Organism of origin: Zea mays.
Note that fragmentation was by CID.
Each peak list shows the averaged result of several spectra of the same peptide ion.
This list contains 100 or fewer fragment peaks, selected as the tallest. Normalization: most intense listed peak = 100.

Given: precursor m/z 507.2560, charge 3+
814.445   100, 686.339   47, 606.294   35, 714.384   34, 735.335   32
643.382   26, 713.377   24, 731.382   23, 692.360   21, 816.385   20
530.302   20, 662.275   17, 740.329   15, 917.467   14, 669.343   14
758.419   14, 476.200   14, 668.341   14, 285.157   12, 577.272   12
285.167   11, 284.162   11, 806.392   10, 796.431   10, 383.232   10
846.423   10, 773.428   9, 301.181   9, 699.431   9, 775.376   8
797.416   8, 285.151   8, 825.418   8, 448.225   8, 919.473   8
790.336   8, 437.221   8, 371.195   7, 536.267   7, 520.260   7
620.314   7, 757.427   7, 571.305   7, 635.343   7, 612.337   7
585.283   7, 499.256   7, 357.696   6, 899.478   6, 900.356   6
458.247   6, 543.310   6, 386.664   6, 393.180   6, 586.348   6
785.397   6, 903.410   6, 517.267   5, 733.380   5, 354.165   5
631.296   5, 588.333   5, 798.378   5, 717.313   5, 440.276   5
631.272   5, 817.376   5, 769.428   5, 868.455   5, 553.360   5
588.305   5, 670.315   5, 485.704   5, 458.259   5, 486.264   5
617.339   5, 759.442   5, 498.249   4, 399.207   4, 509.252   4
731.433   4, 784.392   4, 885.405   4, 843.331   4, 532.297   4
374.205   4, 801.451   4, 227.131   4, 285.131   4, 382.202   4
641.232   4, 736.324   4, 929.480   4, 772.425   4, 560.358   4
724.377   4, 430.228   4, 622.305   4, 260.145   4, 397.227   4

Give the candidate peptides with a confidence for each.
RVDSLDVESMNVR, near certain

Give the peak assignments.
260.15 y4++ | 606.29 y5 | 735.34 y6 | 371.20 b3 | 458.25 b4 | 571.31 b5 | 686.34 b6 | 785.40 b7 | 588.31 y5-H2O | 717.31 y6-H2O | 816.39 y7-H2O | 817.38 y7-NH3 | 354.17 b3-NH3 | 668.34 b6-H2O | 669.34 b6-NH3 | 430.23 a4 | 543.31 a5

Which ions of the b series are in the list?
b3, b4, b5, b6 and b7.